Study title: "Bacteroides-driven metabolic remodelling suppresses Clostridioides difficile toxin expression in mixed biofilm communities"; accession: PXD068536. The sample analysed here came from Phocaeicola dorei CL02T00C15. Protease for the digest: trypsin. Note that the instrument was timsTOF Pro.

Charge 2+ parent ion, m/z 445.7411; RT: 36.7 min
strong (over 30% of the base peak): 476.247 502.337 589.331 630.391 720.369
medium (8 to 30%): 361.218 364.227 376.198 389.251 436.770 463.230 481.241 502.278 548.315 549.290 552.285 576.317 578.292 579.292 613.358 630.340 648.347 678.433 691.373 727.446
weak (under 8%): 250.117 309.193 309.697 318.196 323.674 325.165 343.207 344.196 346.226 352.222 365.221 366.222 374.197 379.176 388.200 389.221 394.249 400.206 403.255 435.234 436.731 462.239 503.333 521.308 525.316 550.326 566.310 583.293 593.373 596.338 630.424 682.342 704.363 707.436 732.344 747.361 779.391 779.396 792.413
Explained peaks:
| m/z | ion |
|---|---|
| 361.218 | y3 +VSR |
| 476.247 | y4 +D |
| 589.331 | y5 +L |
| 720.369 | y6 +M |
| 343.207 | y3-18 |
| 344.196 | y3-17 |
| 436.731 | prec-18^2+ |
Sequence: GIMLDVSR
Probability correct: 0.99
PTMs: none
Chemical formula: C37H67N11O12S
Mass error: -1.7 ppm
Intensity explained: 33%
Bonds covered: 4 of 7
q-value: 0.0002